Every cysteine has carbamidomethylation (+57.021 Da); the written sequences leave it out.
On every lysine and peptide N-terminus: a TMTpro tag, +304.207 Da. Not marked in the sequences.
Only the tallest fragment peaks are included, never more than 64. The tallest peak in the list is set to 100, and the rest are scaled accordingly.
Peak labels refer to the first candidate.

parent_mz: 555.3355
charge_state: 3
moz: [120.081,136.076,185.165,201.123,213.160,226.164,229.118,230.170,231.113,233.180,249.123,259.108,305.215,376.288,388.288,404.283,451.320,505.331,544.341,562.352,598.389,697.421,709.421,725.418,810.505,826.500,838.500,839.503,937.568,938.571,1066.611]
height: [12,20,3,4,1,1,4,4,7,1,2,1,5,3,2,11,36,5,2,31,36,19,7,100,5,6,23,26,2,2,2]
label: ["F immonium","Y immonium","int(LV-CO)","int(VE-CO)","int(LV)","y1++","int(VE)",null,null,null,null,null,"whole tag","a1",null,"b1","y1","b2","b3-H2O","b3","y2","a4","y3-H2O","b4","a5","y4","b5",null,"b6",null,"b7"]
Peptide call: VTGYLVEFK, 0.99
Calculated mass: 1662.9842 Da
Intensity explained: 88%
Backbone bonds with an ion: 8 of 8
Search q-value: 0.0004
Protein match: Titin (TTN, A0A9F5I8Y1)
Location: 15747-15755
Stretches of unproven order: none

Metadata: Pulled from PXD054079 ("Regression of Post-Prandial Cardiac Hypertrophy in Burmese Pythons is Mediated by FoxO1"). In terms of species, the sample is from Python bivittatus. The sample: material: heart ventricle tissue; mixed: pooled feeding timepoints (TMT multiplex). The protease used was trypsin. The instrument was Q Exactive HF-X. Note that fragments of known charge are reported as if singly charged.